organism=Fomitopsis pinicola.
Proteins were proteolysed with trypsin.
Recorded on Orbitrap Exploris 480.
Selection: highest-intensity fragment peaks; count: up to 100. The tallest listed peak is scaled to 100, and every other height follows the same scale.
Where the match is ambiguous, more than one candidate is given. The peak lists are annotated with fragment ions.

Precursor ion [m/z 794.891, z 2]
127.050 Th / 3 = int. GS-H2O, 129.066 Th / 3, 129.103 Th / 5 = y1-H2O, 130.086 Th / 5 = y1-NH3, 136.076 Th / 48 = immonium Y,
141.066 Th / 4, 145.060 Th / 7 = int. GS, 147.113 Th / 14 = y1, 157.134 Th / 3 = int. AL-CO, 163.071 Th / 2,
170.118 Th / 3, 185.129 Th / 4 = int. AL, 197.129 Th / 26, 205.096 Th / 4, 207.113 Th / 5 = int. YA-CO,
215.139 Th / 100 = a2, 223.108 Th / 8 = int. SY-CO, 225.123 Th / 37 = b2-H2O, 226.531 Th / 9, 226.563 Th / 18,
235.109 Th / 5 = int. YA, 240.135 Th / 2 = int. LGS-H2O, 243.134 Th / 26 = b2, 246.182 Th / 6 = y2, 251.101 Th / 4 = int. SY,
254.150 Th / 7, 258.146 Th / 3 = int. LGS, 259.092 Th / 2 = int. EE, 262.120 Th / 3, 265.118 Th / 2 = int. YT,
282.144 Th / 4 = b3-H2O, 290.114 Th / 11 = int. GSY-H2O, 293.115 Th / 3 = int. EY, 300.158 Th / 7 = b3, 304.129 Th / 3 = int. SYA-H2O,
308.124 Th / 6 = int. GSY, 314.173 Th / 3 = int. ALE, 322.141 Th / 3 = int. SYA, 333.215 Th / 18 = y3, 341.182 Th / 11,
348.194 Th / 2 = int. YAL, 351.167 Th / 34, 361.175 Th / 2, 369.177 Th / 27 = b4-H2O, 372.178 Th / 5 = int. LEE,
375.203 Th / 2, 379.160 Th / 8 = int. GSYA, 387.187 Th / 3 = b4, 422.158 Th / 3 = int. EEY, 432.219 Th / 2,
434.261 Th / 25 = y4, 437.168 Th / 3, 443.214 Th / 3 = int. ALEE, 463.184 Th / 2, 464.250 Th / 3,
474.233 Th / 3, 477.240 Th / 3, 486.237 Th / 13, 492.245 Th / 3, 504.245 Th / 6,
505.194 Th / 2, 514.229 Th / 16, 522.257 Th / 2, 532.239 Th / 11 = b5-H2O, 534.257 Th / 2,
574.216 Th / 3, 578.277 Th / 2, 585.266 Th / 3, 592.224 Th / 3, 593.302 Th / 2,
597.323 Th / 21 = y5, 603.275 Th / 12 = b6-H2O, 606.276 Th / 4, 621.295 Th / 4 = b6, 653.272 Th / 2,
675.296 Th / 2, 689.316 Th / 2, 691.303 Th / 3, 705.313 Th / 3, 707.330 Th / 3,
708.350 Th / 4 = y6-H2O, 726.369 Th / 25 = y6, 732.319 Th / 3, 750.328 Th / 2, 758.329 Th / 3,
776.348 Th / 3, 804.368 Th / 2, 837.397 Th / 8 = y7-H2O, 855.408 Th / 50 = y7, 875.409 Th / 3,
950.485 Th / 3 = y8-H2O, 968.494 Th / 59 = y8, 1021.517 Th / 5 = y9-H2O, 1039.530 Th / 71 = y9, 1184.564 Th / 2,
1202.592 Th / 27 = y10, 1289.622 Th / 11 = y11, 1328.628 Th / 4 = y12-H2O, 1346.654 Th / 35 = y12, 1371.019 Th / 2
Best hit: ELGSYALEEYTSVK
Estimated probability: 99%
Mods: none
Calculated monoisotopic mass: 1587.7668 Da
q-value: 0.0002
Source protein: Aldehyde dehydrogenase domain-containing protein (FOMPIDRAFT_1168103, S8DXK2)
Residues: 478-491
Stretches of unproven order: E1-L2